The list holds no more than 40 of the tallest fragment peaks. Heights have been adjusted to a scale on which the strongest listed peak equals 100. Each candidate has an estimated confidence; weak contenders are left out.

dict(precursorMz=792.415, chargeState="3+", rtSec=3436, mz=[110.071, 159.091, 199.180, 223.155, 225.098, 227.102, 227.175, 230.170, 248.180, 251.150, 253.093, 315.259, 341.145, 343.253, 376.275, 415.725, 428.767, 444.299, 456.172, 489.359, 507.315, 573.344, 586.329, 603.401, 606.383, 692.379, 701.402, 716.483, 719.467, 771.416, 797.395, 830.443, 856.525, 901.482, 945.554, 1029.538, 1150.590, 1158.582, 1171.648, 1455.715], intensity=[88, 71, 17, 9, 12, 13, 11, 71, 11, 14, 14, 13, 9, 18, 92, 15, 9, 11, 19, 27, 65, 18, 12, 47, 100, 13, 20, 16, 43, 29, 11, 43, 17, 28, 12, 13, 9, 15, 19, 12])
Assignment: [+229.1629]-ITEQEAQEM[+15.9949]VDHLVMK[+229.1629]
How sure: 99%
Calculated mass: 2374.2278 Da
Bonds covered: 13 of 15
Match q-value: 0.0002
Residues whose order the peaks leave open: M9-D11
Annotation:
606.383  y3
376.275  y1
110.071  imm. H
230.170  cleaved tag
507.315  y2
719.467  y4
830.443  b5
901.482  b6
701.402  b4
573.344  b3
343.253  b1
856.525  y5
1158.582  b8
253.093  internal-DH
251.150  internal-HL
315.259  a1
1029.538  b7
1455.715  b11-CH4SO
225.098  internal-DH-CO
444.299  b2
223.155  internal-HL-CO
428.767  y5++

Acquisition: Enzymatic digestion was performed using trypsin.